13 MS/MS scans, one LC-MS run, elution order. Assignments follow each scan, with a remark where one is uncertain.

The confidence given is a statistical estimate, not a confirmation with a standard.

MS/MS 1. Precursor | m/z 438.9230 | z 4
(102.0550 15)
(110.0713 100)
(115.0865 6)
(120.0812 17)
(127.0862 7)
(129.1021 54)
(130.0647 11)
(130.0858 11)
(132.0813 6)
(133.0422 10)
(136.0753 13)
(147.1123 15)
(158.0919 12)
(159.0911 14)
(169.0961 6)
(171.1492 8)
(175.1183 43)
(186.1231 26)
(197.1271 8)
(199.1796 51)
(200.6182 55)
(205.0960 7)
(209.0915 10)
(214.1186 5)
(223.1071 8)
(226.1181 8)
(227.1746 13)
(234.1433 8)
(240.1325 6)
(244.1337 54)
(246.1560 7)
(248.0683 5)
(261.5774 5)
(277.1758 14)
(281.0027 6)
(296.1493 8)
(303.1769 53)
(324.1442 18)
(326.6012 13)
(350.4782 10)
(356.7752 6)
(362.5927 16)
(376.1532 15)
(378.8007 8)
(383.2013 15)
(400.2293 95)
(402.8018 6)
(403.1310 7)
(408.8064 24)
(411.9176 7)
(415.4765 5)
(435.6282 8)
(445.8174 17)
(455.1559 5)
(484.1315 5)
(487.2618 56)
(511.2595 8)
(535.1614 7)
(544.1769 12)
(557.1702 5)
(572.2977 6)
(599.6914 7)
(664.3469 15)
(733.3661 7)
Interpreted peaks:
* 102.0550 = immonium E
* 110.0713 = immonium H
* 133.0422 = immonium C(cam)
* 158.0919 = y1-NH3
* 159.0911 = immonium W
* 175.1183 = y1
* 200.6182 = y4^2
* 226.1181 = internal PGA
* 246.1560 = y2
* 248.0683 = internal SC[Carbamidomethyl]
* 296.1493 = a2
* 303.1769 = y3
* 324.1442 = b2
* 362.5927 = b5^2
* 383.2013 = y4-NH3
* 400.2293 = y4
* 408.8064 = b9^3
* 484.1315 = b7^2
* 511.2595 = y5-H2O
Peptide candidates:
- HWSC[Carbamidomethyl]DENEKEPGAR + a calcium ion in place of two protons (+37.947 Da) (site open), probable, 90%

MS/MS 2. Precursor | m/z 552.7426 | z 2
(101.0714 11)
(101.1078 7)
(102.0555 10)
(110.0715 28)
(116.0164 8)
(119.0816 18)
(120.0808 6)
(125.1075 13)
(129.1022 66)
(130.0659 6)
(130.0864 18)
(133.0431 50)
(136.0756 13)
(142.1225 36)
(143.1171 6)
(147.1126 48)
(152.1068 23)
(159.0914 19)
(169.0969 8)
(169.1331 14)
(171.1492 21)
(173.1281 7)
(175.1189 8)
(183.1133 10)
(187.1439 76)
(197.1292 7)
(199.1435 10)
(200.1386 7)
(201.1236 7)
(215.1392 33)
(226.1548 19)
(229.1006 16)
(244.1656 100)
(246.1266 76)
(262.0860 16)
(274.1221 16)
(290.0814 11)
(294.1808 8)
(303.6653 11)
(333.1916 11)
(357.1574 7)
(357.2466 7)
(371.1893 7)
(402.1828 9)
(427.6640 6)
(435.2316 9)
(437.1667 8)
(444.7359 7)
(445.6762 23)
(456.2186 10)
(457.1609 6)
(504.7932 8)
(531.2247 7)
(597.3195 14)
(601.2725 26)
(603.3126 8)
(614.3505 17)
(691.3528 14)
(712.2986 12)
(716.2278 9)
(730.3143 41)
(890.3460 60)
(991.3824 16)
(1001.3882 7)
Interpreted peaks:
* 101.1078 = immonium K
* 102.0555 = immonium E
* 129.1022 = y1-H2O
* 130.0864 = y1-NH3
* 133.0431 = immonium C(cam)
* 147.1126 = y1
* 159.0914 = immonium W
* 187.1439 = a2
* 197.1292 = b2-H2O
* 215.1392 = b2
* 333.1916 = y2
* 357.1574 = b3-H2O
* 437.1667 = y7-NH3^2
* 445.6762 = y7^2
* 601.2725 = y5
* 712.2986 = y6-H2O
* 730.3143 = y6
* 890.3460 = y7
Peptide candidates:
- LTC[Carbamidomethyl]EN[Ammonia-loss]GNWK, unlikely, 35%
- LTC[Carbamidomethyl]ENGN[Ammonia-loss]WK, unlikely, 35%
- something unlisted, unlikely, 30%

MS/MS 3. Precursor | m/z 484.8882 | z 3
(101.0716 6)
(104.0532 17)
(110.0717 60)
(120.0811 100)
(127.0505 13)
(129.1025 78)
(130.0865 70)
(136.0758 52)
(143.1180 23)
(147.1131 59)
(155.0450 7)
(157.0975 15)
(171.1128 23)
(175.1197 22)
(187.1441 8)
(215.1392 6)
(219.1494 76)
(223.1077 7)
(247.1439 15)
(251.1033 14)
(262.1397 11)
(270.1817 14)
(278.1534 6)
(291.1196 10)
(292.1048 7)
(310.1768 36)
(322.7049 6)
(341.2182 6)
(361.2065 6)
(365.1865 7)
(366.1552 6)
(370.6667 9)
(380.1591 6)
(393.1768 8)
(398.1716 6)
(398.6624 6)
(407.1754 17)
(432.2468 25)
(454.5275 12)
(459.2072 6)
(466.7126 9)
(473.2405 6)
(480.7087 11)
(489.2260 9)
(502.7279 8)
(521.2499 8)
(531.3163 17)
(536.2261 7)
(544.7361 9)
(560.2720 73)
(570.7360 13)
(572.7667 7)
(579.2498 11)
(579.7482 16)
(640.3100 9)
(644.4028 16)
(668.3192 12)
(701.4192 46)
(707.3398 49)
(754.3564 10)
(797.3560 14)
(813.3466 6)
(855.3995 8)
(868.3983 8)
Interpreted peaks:
* 101.0716 = immonium Q
* 104.0532 = immonium M
* 110.0717 = immonium H
* 120.0811 = immonium F
* 129.1025 = y1-H2O
* 130.0865 = y1-NH3
* 136.0758 = immonium Y
* 147.1131 = y1
* 155.0450 = b2-NH3
* 278.1534 = y2
* 291.1196 = b3-H2O
* 292.1048 = b3-NH3
* 365.1865 = y3
* 398.1716 = b6-H2O^2
* 398.6624 = b6-NH3^2
* 407.1754 = b6^2
* 480.7087 = b7^2
* 489.2260 = internal FH[Carbamidomethyl]F
* 536.2261 = b8-NH3^2
* 544.7361 = b8^2
* 572.7667 = y8^2
* 579.2498 = b9-H2O^2
* 579.7482 = b9-NH3^2
* 640.3100 = y5
* 813.3466 = b6
Peptide candidates:
- GNHYFH[Carbamidomethyl]FQSMK, likely, 65%
- something unlisted, unlikely, 35%

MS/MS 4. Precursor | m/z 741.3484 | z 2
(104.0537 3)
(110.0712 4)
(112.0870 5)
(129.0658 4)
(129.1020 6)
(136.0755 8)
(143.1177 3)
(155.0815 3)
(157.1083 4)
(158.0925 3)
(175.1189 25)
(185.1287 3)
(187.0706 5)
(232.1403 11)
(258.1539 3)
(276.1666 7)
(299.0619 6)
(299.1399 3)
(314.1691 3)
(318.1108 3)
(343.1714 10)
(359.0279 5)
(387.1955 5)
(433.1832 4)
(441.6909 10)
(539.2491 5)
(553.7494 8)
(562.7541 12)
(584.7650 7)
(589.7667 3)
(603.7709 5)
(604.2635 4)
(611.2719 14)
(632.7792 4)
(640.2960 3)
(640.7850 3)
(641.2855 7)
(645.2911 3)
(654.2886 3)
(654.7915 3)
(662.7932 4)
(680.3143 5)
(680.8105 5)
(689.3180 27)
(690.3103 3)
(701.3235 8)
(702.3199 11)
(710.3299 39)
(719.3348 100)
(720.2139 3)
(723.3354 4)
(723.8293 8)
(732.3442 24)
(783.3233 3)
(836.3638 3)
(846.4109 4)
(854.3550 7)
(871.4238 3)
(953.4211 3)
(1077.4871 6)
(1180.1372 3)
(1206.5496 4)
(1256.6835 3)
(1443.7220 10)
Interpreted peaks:
* 112.0870 = immonium R-NH3
* 157.1083 = y1-H2O
* 158.0925 = y1-NH3
* 175.1189 = y1
* 185.1287 = b2
* 258.1539 = y2-H2O
* 276.1666 = y2
* 314.1691 = b3
* 387.1955 = y3-H2O
* 584.7650 = y9^2
* 732.3442 = precursor-H2O^2
* 871.4238 = y7-NH3
* 1077.4871 = b9
Peptide candidates:
- IAELENQLQETR plus a calcium ion in place of two protons (+37.947 Da), site not determined, possible, 40%
- something unlisted, possible, 60%

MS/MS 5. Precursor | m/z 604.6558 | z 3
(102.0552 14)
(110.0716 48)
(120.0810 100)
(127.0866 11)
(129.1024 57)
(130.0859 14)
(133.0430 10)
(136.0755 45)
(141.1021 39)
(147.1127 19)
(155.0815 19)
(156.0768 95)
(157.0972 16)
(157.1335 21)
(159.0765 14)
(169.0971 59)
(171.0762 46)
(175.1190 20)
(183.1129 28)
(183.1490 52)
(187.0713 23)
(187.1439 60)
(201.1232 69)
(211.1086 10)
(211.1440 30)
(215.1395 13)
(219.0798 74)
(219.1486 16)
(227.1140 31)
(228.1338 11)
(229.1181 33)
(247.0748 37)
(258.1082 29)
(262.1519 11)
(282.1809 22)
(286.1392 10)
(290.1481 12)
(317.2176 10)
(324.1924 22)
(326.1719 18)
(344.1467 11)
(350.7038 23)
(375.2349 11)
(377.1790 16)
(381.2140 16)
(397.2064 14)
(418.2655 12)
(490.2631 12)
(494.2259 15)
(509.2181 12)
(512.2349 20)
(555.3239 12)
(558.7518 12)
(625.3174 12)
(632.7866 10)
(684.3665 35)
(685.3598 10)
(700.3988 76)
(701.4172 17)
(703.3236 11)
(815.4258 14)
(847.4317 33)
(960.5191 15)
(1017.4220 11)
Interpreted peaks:
* 102.0552 = immonium E
* 110.0716 = immonium H
* 129.1024 = y1-H2O
* 130.0859 = y1-NH3
* 136.0755 = immonium Y
* 147.1127 = y1
* 183.1490 = a2
* 201.1232 = y4-NH3^2
* 211.1440 = b2
* 282.1809 = b3
* 317.2176 = y3
* 344.1467 = internal IN[Deamidated]D
* 397.2064 = internal PAIN[Deamidated]
* 418.2655 = y4
* 512.2349 = internal PAIN[Deamidated]D
* 555.3239 = y5
* 625.3174 = b6
* 684.3665 = y6
* 847.4317 = y7
* 960.5191 = y8
Peptide candidates:
- IPAIN[Deamidated]DLNLYEHTGLK, likely, 80%
- IPAINDLN[Deamidated]LYEHTGLK, unlikely, 15%

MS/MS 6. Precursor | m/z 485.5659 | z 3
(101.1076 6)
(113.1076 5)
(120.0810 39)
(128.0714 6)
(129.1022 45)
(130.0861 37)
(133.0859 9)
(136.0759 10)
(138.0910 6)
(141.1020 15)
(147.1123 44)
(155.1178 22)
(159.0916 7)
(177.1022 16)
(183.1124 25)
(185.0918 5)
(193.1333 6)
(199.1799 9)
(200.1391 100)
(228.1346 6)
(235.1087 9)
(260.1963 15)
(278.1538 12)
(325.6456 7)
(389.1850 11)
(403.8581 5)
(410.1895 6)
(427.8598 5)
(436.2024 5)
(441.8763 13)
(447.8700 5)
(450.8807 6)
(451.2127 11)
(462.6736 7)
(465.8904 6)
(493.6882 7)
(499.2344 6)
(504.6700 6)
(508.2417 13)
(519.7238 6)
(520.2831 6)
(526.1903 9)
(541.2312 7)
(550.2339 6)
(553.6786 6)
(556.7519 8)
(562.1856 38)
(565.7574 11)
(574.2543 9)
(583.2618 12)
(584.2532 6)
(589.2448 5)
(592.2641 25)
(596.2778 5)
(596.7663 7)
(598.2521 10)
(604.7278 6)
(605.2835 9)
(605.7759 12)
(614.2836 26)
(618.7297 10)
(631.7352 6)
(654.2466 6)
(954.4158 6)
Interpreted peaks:
* 101.1076 = immonium K
* 129.1022 = y1-H2O
* 130.0861 = y1-NH3
* 147.1123 = y1
* 159.0916 = immonium W
* 200.1391 = a2
* 228.1346 = b2
* 260.1963 = y2
* 389.1850 = internal TTW
* 499.2344 = y8-H2O^2
* 508.2417 = y8^2
* 556.7519 = y9-H2O^2
* 565.7574 = y9^2
* 605.2835 = y10-H2O^2
* 605.7759 = y10-NH3^2
* 614.2836 = y10^2
Peptide candidates:
- NLPDSLTTWEIK with a calcium ion in place of two protons (+37.947 Da) (unlocalised), possible, 40%
- something unlisted, possible, 60%

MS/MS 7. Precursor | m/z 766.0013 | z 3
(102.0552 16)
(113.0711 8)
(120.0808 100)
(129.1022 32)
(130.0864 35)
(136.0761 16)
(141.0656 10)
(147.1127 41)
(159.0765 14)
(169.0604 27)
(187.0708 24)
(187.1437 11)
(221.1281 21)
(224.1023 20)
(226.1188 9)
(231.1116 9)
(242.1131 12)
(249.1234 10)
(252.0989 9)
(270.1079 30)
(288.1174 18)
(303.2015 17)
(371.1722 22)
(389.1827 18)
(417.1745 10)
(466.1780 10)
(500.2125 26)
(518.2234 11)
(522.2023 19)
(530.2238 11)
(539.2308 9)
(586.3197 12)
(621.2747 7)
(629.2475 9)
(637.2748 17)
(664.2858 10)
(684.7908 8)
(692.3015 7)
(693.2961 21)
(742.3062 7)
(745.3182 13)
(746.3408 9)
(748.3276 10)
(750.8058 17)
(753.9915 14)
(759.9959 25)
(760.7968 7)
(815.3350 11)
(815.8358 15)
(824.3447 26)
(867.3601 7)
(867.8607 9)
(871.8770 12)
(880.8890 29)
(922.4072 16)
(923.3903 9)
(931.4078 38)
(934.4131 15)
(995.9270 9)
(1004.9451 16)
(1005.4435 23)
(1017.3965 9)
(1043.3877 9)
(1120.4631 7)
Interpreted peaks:
* 102.0552 = a1
* 120.0808 = immonium F
* 129.1022 = y1-H2O
* 130.0864 = y1-NH3
* 147.1127 = y1
* 159.0765 = a2
* 169.0604 = b2-H2O
* 187.0708 = b2
* 221.1281 = internal TF-CO
* 231.1116 = internal TF-H2O
* 249.1234 = internal TF
* 270.1079 = b3-H2O
* 288.1174 = b3
* 303.2015 = y3
* 417.1745 = b4-H2O
* 518.2234 = b5-H2O
* 586.3197 = y6
* 629.2475 = y12^2
* 637.2748 = b11-H2O^2
* 684.7908 = y13-NH3^2
* 693.2961 = y13^2
* 742.3062 = y14-NH3^2
* 746.3408 = y7
* 750.8058 = y14^2
* 759.9959 = precursor-H2O^3
* 815.3350 = y15-H2O^2
* 815.8358 = y15-NH3^2
* 824.3447 = y15^2
* 871.8770 = y16-H2O^2
* 880.8890 = y16^2
* 922.4072 = y17-H2O^2
* 931.4078 = y17^2
* 934.4131 = y9
* 995.9270 = y18-H2O^2
* 1004.9451 = y18^2
* 1005.4435 = y10
* 1017.3965 = b19-NH3^2
Peptide candidates:
- EGTFTLFDKVDAGMC[Carbamidomethyl]GPEGVK with a calcium ion in place of two protons (+37.947 Da); the site is not settled, probable, 90%

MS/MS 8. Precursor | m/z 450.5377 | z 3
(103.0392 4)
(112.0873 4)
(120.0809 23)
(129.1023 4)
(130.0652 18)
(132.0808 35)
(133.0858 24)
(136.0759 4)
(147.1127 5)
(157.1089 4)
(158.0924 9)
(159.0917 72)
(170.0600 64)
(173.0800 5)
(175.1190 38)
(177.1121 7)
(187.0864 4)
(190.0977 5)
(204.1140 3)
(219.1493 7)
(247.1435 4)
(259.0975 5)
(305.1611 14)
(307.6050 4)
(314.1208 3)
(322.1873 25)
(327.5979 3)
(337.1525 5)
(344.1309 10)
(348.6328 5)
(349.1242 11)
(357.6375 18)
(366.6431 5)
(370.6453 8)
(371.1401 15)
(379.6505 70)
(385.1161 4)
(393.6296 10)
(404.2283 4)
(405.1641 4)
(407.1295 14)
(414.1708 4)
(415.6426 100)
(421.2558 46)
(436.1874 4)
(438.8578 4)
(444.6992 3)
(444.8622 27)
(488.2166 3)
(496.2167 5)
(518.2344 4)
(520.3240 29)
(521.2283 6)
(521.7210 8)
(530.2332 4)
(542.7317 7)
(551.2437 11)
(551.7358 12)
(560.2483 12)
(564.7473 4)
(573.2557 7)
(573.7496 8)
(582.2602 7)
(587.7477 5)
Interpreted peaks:
* 112.0873 = immonium R-NH3
* 120.0809 = immonium F
* 157.1089 = y1-H2O
* 158.0924 = y1-NH3
* 159.0917 = immonium W
* 175.1190 = y1
* 305.1611 = y2-NH3
* 322.1873 = y2
* 337.1525 = y5^2
* 404.2283 = y3-NH3
* 421.2558 = y3
* 436.1874 = y7-NH3^2
* 444.6992 = y7^2
* 444.8622 = precursor-NH3^3
* 518.2344 = y8^2
* 520.3240 = y4
* 573.2557 = y9-H2O^2
* 573.7496 = y9-NH3^2
* 582.2602 = y9^2
Peptide candidates:
- WQFNTDVVFR plus a calcium ion in place of two protons (+37.947 Da), site not determined, probable, 90%

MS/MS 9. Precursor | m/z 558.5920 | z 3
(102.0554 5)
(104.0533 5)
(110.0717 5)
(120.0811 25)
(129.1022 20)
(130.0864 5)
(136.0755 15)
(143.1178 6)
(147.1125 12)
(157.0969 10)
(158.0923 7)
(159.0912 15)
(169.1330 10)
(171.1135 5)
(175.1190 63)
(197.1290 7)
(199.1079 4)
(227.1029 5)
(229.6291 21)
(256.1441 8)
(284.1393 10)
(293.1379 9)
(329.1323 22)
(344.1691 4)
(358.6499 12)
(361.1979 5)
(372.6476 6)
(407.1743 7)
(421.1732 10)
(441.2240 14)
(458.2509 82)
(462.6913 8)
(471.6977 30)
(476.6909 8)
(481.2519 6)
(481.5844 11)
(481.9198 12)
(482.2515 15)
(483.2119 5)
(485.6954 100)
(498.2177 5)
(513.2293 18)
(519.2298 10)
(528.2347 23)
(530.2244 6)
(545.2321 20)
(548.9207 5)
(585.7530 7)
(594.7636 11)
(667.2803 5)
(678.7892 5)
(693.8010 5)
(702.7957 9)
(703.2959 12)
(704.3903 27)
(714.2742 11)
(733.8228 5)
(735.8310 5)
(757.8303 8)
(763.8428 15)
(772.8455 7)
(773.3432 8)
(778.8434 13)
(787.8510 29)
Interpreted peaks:
* 102.0554 = immonium E
* 120.0811 = immonium F
* 129.1022 = a2
* 136.0755 = immonium Y
* 143.1178 = internal GL-CO
* 157.0969 = b2
* 158.0923 = y1-NH3
* 159.0912 = immonium W
* 169.1330 = internal VP-CO
* 171.1135 = internal GL
* 175.1190 = y1
* 197.1290 = internal VP
* 199.1079 = internal PE-CO
* 227.1029 = internal PE
* 229.6291 = y3^2
* 256.1441 = internal PW-CO
* 284.1393 = internal PW
* 344.1691 = y2-NH3
* 361.1979 = y2
* 441.2240 = y3-NH3
* 458.2509 = y3
* 585.7530 = y9^2
* 667.2803 = y10^2
* 702.7957 = y11^2
* 703.2959 = y11^2 iso1
* 704.3903 = y5
* 778.8434 = y13-H2O^2
* 787.8510 = y13^2
Peptide candidates:
- VGLAYDSPEFVPWR, carrying a calcium ion in place of two protons (+37.947 Da) at an undetermined site, probable, 90%

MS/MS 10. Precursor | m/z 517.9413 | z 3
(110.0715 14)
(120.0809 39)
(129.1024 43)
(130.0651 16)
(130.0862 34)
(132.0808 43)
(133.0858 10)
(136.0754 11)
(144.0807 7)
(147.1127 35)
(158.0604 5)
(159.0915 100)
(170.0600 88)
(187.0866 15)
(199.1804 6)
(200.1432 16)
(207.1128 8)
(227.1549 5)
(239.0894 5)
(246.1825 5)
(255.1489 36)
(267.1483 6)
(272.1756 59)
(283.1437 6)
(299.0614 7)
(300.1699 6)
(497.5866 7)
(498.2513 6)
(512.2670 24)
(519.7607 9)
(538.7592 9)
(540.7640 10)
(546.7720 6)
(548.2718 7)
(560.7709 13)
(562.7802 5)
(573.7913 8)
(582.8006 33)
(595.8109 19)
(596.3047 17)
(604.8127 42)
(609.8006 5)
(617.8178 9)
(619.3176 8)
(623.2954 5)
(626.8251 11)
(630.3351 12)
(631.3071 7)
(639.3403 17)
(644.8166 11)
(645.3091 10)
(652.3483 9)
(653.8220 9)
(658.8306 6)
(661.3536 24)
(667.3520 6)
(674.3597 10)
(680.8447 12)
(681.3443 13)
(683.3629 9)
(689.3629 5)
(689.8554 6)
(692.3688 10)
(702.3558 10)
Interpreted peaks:
* 129.1024 = y1-H2O
* 130.0862 = y1-NH3
* 147.1127 = y1
* 159.0915 = immonium W
* 246.1825 = y2
* 272.1756 = a2
* 300.1699 = b2
* 512.2670 = precursor-NH3^3
* 519.7607 = y10^2
* 617.8178 = y12-H2O^2
* 626.8251 = y12^2
* 674.3597 = y13-H2O^2
* 683.3629 = y13^2
Peptide candidates:
- WILTPTALGEVSVK with a calcium ion in place of two protons (+37.947 Da) (unlocalised), possible, 40%
- something unlisted, possible, 60%

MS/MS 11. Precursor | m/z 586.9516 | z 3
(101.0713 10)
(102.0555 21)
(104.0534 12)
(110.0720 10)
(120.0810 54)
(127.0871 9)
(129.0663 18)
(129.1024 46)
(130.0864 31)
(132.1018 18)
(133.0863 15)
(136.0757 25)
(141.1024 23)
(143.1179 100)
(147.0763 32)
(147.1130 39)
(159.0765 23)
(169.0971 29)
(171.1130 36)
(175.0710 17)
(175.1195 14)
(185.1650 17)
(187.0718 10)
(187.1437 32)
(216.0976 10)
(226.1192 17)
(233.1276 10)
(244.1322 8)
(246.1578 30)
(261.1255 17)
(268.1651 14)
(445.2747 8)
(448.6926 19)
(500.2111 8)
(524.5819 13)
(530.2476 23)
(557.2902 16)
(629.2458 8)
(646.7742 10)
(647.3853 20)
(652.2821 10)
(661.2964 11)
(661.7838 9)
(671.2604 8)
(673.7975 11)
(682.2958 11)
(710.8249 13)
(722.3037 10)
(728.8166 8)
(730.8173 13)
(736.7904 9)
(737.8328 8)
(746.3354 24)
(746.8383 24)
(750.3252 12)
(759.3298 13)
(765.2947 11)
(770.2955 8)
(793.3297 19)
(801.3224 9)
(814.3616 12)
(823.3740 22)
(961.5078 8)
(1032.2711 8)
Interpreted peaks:
* 101.0713 = immonium Q
* 102.0555 = immonium E
* 120.0810 = immonium F
* 129.1024 = y1-H2O
* 130.0864 = y1-NH3
* 143.1179 = a2
* 147.1130 = y1
* 171.1130 = b2
* 226.1192 = internal GPA
* 268.1651 = b3
* 500.2111 = y8-NH3^2
* 530.2476 = y14^3
* 652.2821 = y11-H2O^2
* 661.2964 = y11^2
* 710.8249 = y12^2
* 737.8328 = y13-NH3^2
* 746.3354 = y13^2
* 746.8383 = y13^2 iso1
* 823.3740 = y15^2
Peptide candidates:
- LGPAVFSADIQEAFQK plus a calcium ion in place of two protons (+37.947 Da), site not determined, possible, 40%
- something unlisted, possible, 60%

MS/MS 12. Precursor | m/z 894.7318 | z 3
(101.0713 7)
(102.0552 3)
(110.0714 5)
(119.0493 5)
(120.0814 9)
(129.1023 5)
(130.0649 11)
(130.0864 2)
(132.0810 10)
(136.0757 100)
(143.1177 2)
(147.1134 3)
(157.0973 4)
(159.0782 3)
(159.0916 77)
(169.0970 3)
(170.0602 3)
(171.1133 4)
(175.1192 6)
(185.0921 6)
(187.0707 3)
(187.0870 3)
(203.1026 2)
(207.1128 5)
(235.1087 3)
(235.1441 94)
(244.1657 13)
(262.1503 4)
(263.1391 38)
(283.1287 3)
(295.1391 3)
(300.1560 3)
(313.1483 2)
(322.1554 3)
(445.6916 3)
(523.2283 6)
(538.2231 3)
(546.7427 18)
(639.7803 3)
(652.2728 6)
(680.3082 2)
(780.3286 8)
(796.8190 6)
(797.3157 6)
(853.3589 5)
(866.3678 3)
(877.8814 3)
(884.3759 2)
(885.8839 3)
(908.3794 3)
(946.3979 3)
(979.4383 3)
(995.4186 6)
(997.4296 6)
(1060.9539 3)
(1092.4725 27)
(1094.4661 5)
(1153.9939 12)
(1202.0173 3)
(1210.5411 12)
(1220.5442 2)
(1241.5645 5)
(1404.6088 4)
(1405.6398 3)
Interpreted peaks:
* 101.0713 = immonium Q
* 102.0552 = immonium E
* 136.0757 = immonium Y
* 143.1177 = internal LG-CO
* 157.0973 = internal PS-CO
* 159.0916 = immonium W
* 171.1133 = internal LG
* 175.1192 = y1
* 185.0921 = internal PS
* 187.0707 = internal GE
* 235.1441 = a2
* 262.1503 = y2
* 263.1391 = b2
* 295.1391 = internal PSQ-H2O
* 300.1560 = internal LGE
* 313.1483 = internal PSQ
* 445.6916 = y7-H2O^2
* 523.2283 = y4
* 538.2231 = y9-NH3^2
* 546.7427 = y9^2
* 639.7803 = y10^2
* 652.2728 = y5
* 780.3286 = y6
* 796.8190 = y12^2
* 797.3157 = y12^2 iso1
* 853.3589 = y13^2
* 908.3794 = y7
* 946.3979 = y14^2
* 995.4186 = y8
* 1060.9539 = y16^2
* 1092.4725 = y9
* 1153.9939 = y18^2
* 1202.0173 = y19-NH3^2
* 1210.5411 = y19^2
* 1241.5645 = b10
Peptide candidates:
- YVLGEQTWIEYWPSQQEC[Carbamidomethyl]TSR plus a sodium ion in place of a proton (+21.982 Da), site not determined, probable, 90%

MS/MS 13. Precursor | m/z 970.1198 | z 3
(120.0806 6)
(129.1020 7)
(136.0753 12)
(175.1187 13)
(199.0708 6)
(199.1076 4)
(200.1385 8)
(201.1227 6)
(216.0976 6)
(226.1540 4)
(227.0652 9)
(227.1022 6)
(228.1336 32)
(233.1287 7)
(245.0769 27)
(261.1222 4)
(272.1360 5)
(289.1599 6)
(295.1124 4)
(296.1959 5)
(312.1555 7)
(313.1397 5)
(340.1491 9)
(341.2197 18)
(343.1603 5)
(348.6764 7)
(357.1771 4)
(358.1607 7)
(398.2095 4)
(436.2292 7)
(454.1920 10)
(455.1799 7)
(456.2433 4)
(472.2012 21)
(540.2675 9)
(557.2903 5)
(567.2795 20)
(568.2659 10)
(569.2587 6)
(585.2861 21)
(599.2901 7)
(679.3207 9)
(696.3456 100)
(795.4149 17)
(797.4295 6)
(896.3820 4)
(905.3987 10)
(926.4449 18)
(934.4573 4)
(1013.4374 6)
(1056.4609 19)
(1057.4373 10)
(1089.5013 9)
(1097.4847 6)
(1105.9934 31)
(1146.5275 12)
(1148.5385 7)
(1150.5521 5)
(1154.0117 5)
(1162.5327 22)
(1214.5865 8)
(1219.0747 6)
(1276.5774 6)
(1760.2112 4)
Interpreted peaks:
* 120.0806 = immonium F
* 136.0753 = immonium Y
* 175.1187 = y1
* 199.1076 = internal TP
* 200.1385 = internal IN-CO
* 216.0976 = internal NT
* 227.0652 = b2-H2O
* 228.1336 = internal IN
* 233.1287 = internal PY-CO
* 245.0769 = b2
* 261.1222 = internal PY
* 272.1360 = y2-NH3
* 289.1599 = y2
* 295.1124 = internal YM
* 340.1491 = b3-H2O
* 341.2197 = internal INL
* 343.1603 = internal DIN
* 348.6764 = y5^2
* 358.1607 = b3
* 398.2095 = y6^2
* 436.2292 = y3
* 454.1920 = b4-H2O
* 455.1799 = b4-NH3
* 456.2433 = internal DINL
* 472.2012 = b4
* 557.2903 = a5
* 567.2795 = b5-H2O
* 568.2659 = b5-NH3
* 585.2861 = b5
* 599.2901 = y4
* 679.3207 = y5-NH3
* 696.3456 = y5
* 795.4149 = y6
* 797.4295 = b7
* 896.3820 = y15-H2O^2
* 905.3987 = y15^2
* 926.4449 = y7
* 1056.4609 = y18^2
* 1089.5013 = y8
* 1097.4847 = y19-NH3^2
* 1105.9934 = y19^2
* 1146.5275 = y9
* 1154.0117 = y20-NH3^2
* 1162.5327 = y20^2
* 1219.0747 = y21^2
Peptide candidates:
- EDINLIVSNTPEAENTGYMVPYFNR with a sodium ion in place of a proton (+21.982 Da); the site is not settled, probable, 90%

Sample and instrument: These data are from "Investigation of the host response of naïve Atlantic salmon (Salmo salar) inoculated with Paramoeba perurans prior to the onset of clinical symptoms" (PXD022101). The sample comes from Salmo salar. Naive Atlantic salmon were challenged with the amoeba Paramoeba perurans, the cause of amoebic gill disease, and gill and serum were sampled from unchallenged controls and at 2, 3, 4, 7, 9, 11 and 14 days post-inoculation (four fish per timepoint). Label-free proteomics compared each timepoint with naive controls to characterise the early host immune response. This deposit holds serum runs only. The sample: material: blood serum. Proteolytic enzyme: trypsin. Instrument used: Q Exactive. Fragmentation used: HCD.